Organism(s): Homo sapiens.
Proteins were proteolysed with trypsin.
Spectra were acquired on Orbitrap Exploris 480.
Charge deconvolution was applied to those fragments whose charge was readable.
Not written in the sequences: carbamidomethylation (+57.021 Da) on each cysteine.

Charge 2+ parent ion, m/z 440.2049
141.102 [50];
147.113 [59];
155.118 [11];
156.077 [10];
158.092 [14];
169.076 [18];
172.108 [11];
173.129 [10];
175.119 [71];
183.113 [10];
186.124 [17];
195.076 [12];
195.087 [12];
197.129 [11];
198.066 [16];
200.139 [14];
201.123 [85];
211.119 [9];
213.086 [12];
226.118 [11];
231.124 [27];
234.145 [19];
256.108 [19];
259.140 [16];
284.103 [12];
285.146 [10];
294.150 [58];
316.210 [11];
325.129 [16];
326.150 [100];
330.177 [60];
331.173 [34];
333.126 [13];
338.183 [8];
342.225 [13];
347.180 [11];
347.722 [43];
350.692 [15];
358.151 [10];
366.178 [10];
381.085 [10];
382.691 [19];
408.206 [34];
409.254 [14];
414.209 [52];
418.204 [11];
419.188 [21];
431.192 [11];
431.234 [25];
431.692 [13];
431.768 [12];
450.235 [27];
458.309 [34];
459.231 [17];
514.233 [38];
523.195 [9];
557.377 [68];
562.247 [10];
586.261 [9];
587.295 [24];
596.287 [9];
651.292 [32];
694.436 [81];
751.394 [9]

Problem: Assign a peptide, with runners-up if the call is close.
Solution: N(+0.98)IHGYM(+15.99)K
Estimated probability: 0.98

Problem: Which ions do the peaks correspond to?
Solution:
  147.11 y(1)
  201.12 a(2)
  294.15 y(2)
  326.15 y(5)++
  338.18 a(3)
  350.69 y(6)-CH4SO++
  358.15 b(6)-H2O++
  366.18 b(3)
  382.69 y(6)++
  408.21 precursor-CH4SO++
  431.69 precursor-NH3++
  450.24 y(4)-CH4SO
  514.23 y(4)
  586.26 b(5)
  587.30 y(5)-CH4SO
  651.29 y(5)

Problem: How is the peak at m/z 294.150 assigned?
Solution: What appears at m/z 294.150 is y(2), namely the last 2 residues (MK), charge 1+.

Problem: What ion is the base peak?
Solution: The ion y(5)++ gives the peak at m/z 326.150; it corresponds to the last 5 residues (HGYMK), charge 2+.